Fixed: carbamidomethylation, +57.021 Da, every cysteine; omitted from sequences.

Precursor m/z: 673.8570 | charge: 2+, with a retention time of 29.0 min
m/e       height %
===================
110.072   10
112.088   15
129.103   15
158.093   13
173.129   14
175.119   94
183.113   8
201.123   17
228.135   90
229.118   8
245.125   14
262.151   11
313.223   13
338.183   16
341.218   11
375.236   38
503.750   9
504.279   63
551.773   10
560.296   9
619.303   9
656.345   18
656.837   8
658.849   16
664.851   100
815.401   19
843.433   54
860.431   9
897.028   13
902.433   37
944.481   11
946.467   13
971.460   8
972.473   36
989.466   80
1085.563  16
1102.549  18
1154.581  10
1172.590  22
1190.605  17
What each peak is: y1 (175.119), y2 (262.151), y3 (375.236), y4 (504.279), y5 (619.303), y9^2+ (503.750), y10^2+ (560.296), b3 (228.135), b4 (341.218), b9 (843.433), b10 (972.473), b11 (1085.563), b12 (1172.590), y1-17 (158.093), y2-17 (245.125), y7-17 (815.401), y8-17 (902.433), y9-17 (989.466), y10-17 (1102.549), y10-17^2+ (551.773), b12-18 (1154.581), a4 (313.223), a10 (944.481), precursor-18^2+ (664.851), int(LS-28) (173.129), int(LS-18) (183.113), int(LS) (201.123), imm. R-17 (112.088)
Best hit: GGLLSSGRDELSR, 99%
Mods: none | Formula: C54H95N19O21 | Calculated mass: 1345.6950 Da | Precursor error: +3.3 ppm | Source protein: Sporulation-control gene (Spo0M) (FRAAL4483, Q0RHA6) | Location: 210-222 | Organism: Frankia alni | Observed mass: 1345.699 Da

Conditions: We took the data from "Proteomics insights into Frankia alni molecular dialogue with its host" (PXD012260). In terms of species, the sample is from Frankia alni ACN14a. Sample conditions: strain: ACN14a. The peptides come from proteins digested with trypsin. Acquisition instrument: Q Exactive.